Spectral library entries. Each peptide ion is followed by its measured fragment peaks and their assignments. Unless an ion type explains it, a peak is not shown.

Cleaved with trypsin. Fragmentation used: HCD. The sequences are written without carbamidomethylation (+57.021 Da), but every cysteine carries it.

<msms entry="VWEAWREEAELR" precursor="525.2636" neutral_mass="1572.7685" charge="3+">
<peak_mz>288.203 644.818 175.119 258.160 738.360 159.092 737.856 580.296 286.156 746.367 158.093 488.283 635.811</peak_mz>
<RelativeIntensity>100 79 68 50 45 43 43 31 26 21 19 14 12</RelativeIntensity>
<ann>"y2" "y10++" "y1" "a2" "y11++ isotope" "W immonium" "y11++" "y9++" "b2" "y6" "y1-NH3" "y4" "y10-H2O++"</ann>
</msms>
Estimated confidence: 99%

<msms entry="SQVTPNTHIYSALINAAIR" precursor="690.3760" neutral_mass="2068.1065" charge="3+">
<peak_mz>216.098 1091.625 136.076 928.558 1204.707 110.072 544.321 657.403 770.489 201.124 315.167 173.129 175.119 450.210 199.072 563.294 827.460 313.152 841.528 212.102 359.242</peak_mz>
<RelativeIntensity>100 64 29 27 21 20 20 19 19 15 14 8 8 8 7 6 6 6 5 5 4</RelativeIntensity>
<ann>"b2" "y10" "Y immonium" "y9" "y11" "H immonium" "y5" "y6" "y7" "internal-VT" "b3" "internal-VT-CO" "y1" "internal-PNTH" "b2-NH3" "internal-PNTHI" "y15++" "internal-TPN" "y8" "internal-PN" "y3"</ann>
</msms>
Estimated confidence: 99%